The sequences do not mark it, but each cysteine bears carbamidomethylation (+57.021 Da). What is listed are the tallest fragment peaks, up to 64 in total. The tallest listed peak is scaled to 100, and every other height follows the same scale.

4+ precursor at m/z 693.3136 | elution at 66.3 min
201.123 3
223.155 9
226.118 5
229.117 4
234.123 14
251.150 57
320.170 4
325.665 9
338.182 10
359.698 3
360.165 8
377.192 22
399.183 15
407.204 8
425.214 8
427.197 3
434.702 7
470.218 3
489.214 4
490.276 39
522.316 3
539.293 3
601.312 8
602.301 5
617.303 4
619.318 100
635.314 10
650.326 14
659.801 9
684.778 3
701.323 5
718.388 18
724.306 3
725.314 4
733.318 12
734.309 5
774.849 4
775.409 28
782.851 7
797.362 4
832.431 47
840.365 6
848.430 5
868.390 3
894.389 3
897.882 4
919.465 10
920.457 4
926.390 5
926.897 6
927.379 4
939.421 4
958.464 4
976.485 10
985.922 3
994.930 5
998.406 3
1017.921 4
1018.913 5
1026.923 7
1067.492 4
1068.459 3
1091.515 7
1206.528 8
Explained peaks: 251.150 = b2 | 399.183 = b7(2+) | 650.326 = b6 | 635.314 = y4 | 338.182 = b3 | 659.801 = b12(2+) | 325.665 = b6(2+) | 223.155 = a2 | 425.214 = b4 | 407.204 = b4-18 | 434.702 = b8(2+) | 848.430 = y7 | 1018.913 = b20(2+) | 939.421 = b9 | 725.314 = b13(2+) | 320.170 = b3-18 | 797.362 = b7 | 774.849 = b14(2+) | 1067.492 = b10 | 617.303 = y4-18 | 470.218 = b9(2+) | 868.390 = b8 | 1068.459 = b21(2+)
Matches:
#1 LHSSPQM[Oxidation]AAQHNMVDDGSGGVEIW[Dioxidation]R	fairly high
PTMs: oxidation on M7 and dioxidation on W24
Elemental formula: C114H176N36O41S2
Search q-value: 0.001
Taxon: Mus musculus

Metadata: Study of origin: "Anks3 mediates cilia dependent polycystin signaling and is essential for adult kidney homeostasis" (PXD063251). Sampled organism(s): Mus musculus. The sample: strain: Pkd1 flox/flox; Pax8rtTA; TetOCre; material: primary kidney cell culture; extract: anti-Anks3 immunoprecipitate, 75 kDa gel band. Enzymatic digestion was performed using trypsin. The instrument was Q Exactive Plus.